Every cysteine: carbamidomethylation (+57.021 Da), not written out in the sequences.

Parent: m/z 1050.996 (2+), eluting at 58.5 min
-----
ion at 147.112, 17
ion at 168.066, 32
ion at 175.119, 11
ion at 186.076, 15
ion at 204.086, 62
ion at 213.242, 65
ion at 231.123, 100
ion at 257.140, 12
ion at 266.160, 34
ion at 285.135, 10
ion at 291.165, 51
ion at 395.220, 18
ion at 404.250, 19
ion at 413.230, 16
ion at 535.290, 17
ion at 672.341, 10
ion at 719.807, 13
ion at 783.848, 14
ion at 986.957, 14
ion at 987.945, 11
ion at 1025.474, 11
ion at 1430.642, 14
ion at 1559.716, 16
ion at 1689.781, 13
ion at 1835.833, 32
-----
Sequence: KHFETSFFFEEHMISGK (high)
Calculated mass: 2099.9775 Da | Matched intensity: 45% | Backbone bonds with an ion: 9 of 16 | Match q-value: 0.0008 | Measured neutral mass: 2099.977 Da | Residues whose order the peaks leave open: T5-E11, S15-G16
Assigned peaks: 291.165: y_3, 266.160: b_2, 1835.833: y_15, 404.250: y_4, 395.220: b_3-18, 535.290: y_5, 147.112: y_1, 1559.716: y_13, 413.230: b_3, 783.848: b_12^2, 986.957: y_16^2, 257.140: internal HF-28, 285.135: internal HF, 672.341: y_6

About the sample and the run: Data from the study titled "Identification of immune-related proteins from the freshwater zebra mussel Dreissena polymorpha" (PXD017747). Organism of origin: Dreissena polymorpha. Proteolytic enzyme: trypsin. Instrument | Q Exactive HF.